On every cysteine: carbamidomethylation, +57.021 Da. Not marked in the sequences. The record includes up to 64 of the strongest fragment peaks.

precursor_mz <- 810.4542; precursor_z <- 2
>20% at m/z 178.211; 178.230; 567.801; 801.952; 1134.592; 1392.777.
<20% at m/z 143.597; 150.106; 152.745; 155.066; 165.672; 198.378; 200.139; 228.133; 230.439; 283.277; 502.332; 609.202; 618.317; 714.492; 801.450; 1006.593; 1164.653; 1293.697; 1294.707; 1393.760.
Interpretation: QVVESAYEVIK(gg)LK - 85%; QVVESAYEVIKLK(gg) - 15%
The fragments leave the site open.
Precursor error: +0.5 ppm
Matched intensity: 37%
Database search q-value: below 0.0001
Neutral mass: 1618.894 Da
Residues the ladder does not order: Q1-V2, S5-A6, Y7-E8, V9-I10, K11-K13
Fragment matches (first sequence): 502.332 y3, 714.492 y5, 1006.593 y7, 1164.653 y9, 1293.697 y10, 1392.777 y11, 228.133 b2, 200.139 a2, 801.450 precursor-H2O++, 801.952 precursor-NH3++, 1294.707 y10 isotope

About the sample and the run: Species sampled: Homo sapiens. The sample: strain: HEK293T; material: cells; extract: K-ε-GG ubiquitin remnant peptide enrichment. Proteins were subjected to digestion with trypsin. The spectra come from Orbitrap Fusion Lumos, and fragmentation was by HCD.